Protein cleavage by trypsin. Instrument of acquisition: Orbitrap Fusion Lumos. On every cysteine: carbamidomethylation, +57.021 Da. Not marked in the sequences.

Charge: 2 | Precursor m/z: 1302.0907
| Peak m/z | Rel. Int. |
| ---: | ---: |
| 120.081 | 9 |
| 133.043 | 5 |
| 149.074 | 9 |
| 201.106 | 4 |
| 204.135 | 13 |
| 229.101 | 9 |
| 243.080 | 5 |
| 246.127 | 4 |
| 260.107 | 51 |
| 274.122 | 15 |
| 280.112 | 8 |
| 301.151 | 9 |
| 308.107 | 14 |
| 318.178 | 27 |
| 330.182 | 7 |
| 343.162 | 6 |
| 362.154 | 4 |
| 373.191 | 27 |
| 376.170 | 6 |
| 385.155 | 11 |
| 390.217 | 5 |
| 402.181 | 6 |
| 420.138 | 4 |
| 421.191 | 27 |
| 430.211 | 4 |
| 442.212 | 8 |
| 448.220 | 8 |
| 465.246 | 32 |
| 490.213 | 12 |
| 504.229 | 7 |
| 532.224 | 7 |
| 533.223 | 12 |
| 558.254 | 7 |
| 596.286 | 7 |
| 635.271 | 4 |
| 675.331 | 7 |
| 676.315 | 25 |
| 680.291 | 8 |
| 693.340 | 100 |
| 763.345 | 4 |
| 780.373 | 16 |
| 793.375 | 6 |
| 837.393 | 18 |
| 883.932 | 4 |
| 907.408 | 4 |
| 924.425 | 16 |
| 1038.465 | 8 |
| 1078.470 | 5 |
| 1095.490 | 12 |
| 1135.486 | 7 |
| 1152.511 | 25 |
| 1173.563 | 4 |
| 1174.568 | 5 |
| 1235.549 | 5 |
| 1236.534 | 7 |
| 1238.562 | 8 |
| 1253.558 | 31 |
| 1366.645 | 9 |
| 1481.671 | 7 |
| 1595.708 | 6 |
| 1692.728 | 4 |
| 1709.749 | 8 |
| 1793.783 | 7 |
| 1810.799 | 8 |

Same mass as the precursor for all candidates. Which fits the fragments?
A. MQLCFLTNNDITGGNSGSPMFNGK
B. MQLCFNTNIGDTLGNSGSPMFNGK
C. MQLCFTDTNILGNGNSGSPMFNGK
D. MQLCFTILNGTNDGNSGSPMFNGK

(A)
b and y ions matched in the spectrum: 22 for A, 15 for B, 14 for C and 15 for D.

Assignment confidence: very high, 99%
Identified fragments: 204.135: y2; 318.178: y3; 465.246: y4; 596.286: y5; 693.340: y6; 780.373: y7; 837.393: y8; 924.425: y9; 1038.465: y10; 1095.490: y11; 1152.511: y12; 1253.558: y13; 1366.645: y14; 1481.671: y15; 1595.708: y16; 1709.749: y17; 1810.799: y18; 260.107: b2; 373.191: b3; 533.223: b4; 680.291: b5; 793.375: b6; 301.151: y3-NH3; 448.220: y4-NH3; 676.315: y6-NH3; 763.345: y7-NH3; 907.408: y9-NH3; 1078.470: y11-NH3; 1135.486: y12-NH3; 1235.549: y13-H2O; 1236.534: y13-NH3; 1692.728: y17-NH3; 1793.783: y18-NH3; 243.080: b2-NH3; 201.106: internal PM-CO; 229.101: internal PM; 246.127: internal LC-CO; 274.122: internal LC; 280.112: internal CF-CO; 308.107: internal CF; 343.162: internal NDI; 376.170: internal PMF; 402.181: internal QLC; 421.191: internal LCF; 490.213: internal PMFN; 120.081: immonium F; 133.043: immonium C(cam)